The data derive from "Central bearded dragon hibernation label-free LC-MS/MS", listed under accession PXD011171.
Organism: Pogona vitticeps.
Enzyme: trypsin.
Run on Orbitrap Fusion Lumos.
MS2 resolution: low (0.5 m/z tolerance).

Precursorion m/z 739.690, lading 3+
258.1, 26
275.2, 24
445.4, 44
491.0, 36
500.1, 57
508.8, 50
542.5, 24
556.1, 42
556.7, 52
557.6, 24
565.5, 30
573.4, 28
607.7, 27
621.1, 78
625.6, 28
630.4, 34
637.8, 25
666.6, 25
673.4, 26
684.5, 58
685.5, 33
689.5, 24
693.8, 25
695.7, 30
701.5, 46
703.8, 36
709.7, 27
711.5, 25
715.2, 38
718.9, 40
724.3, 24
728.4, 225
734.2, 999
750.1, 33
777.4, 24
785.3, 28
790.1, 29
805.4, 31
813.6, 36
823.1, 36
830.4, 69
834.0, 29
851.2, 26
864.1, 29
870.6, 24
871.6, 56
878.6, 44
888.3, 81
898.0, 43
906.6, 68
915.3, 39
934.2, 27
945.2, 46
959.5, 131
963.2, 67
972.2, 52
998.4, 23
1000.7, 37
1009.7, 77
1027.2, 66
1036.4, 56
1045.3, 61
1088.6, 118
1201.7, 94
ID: QAEDRC[+57.0215]KQLEEEQQGLQK
Estimated confidence: near certain
Mods: carbamidomethylation on C6
Formula: C89H149N29O35S
Calculated mass: 2216.0492 Da
Backbone bonds with an ion: 11 of 17
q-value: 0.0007
Source protein: Tropomyosin beta chain isoform X1 (TPM2, A0ABM5FUY5)
Location: 31-48
Species: Pogona vitticeps
Order not fixed by the main ion series: Q1-A2, D4-K7, G15-L16, Q17-K18
Annotated peaks: 275.2 = y2, 445.4 = y4, 565.5 = b9^2, 573.4 = y5, 701.5 = y6, 830.4 = y7, 888.3 = b7, 945.2 = y15^2, 959.5 = y8, 972.2 = b16^2, 1009.7 = y16^2, 1088.6 = y9, 1201.7 = y10